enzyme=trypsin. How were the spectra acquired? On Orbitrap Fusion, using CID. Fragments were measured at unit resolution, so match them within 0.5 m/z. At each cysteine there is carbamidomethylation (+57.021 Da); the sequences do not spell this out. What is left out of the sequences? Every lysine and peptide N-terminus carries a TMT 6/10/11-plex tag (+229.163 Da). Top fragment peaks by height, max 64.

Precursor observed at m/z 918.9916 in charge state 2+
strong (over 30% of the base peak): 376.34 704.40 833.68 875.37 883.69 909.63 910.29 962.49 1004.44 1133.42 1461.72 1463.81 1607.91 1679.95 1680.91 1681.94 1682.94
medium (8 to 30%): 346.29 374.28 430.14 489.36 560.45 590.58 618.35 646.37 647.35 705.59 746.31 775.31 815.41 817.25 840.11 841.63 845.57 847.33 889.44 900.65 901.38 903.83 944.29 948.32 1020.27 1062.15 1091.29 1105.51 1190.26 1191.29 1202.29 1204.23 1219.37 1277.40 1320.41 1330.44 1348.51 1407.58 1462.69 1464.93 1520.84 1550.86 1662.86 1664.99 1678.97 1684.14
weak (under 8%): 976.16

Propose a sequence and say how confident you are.
  GSPFQEEEGSALK [almost certain, 99%]

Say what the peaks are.
* 376.34 = y1
* 489.36 = y2
* 560.45 = y3
* 647.35 = y4
* 704.40 = y5
* 833.68 = y6
* 962.49 = y7
* 1091.29 = y8
* 1219.37 = y9
* 1463.81 = y11
* 1550.86 = y12
* 374.28 = b2
* 618.35 = b4
* 746.31 = b5
* 875.37 = b6
* 1004.44 = b7
* 1133.42 = b8
* 1277.40 = b10
* 1348.51 = b11
* 1461.72 = b12
* 815.41 = y6-H2O
* 1330.44 = b11-H2O
* 346.29 = a2
* 976.16 = a7
* 1105.51 = a8
* 910.29 = precursor-H2O 2+
* 705.59 = y5 iso1
* 1462.69 = b12 iso1
* 1464.93 = y11 iso1

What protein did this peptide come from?
Nestin (NES, P48681), residues 1576 to 1588.

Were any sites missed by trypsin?
Count: 0.

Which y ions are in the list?
y1, y2, y3, y4, y5, y6, y7, y8, y9, y11 and y12.